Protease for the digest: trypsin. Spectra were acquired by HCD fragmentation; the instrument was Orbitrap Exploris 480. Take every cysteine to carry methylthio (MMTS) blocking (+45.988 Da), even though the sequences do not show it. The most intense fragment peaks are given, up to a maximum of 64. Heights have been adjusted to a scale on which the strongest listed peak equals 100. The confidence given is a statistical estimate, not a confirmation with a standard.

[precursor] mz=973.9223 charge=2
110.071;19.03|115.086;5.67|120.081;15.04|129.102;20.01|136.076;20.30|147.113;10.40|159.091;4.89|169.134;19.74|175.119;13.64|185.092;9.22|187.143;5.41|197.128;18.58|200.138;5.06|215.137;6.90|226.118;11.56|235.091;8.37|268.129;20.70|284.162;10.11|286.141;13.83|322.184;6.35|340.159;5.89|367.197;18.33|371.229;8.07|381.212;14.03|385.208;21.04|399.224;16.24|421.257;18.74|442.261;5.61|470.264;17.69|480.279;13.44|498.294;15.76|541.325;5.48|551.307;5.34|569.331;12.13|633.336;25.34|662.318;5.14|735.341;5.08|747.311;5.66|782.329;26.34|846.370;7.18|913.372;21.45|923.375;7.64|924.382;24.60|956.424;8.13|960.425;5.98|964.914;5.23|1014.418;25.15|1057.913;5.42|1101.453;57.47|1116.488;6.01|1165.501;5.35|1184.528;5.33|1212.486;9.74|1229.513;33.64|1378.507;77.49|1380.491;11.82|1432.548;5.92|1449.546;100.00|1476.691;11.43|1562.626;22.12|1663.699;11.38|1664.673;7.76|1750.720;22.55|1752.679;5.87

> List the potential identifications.
- VPSTIACQSTMCPDVFR, probability 99%

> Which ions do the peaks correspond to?
y1: 175.119
y2: 322.184
y3: 421.257
y5: 633.336
y6: 782.329
y7: 913.372
y8: 1014.418
y9: 1101.453
y10: 1229.513
y11: 1378.507
y12: 1449.546
y13: 1562.626
y14: 1663.699
y15: 1750.720
y16++: 924.382
b2: 197.128
b3: 284.162
b4: 385.208
b5: 498.294
b6: 569.331
b11: 1165.501
y10-NH3: 1212.486
b4-H2O: 367.197
b5-H2O: 480.279
a2: 169.134
prec-H2O++: 964.914
int(PS): 185.092
int(TI-CO): 187.143
int(TI): 215.137
int(PST-H2O): 268.129
int(PST): 286.141
int(PSTI): 399.224
int(PSTIA): 470.264
immonium F: 120.081

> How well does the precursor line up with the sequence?
The calculated m/z equals 973.9187; accordingly, the error equals +3.7 ppm.